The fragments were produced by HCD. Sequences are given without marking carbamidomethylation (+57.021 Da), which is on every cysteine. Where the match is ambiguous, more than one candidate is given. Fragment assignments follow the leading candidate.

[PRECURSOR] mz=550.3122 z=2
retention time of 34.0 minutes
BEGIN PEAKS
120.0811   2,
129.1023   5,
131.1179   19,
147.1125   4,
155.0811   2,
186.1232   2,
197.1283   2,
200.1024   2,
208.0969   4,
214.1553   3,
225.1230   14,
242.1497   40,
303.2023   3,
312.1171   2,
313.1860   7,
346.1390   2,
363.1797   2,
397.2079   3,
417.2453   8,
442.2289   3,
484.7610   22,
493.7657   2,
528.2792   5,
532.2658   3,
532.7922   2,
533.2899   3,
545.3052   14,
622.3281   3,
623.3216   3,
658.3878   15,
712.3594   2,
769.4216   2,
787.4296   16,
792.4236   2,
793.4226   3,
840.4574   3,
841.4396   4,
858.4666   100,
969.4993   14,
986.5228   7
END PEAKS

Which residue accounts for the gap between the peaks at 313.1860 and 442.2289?
Between the peaks lies a gap of 129.0429, matching glutamate (E), for which the residue mass is 129.0426.

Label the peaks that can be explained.
147.11 (y1), 303.20 (y3), 417.25 (y4), 545.31 (y5), 658.39 (y6), 787.43 (y7), 858.47 (y8), 986.52 (y9), 493.77 (y9^2+), 242.15 (b2), 313.19 (b3), 442.23 (b4), 129.10 (y1-H2O), 528.28 (y5-NH3), 769.42 (y7-H2O), 840.46 (y8-H2O), 841.44 (y8-NH3), 969.50 (y9-NH3), 484.76 (y9-H2O^2+), 225.12 (b2-NH3), 214.16 (a2), 200.10 (QA internal)

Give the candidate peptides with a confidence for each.
IQAEIQNGVK [fairly high, 90%]

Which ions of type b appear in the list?
b2, b3 and b4.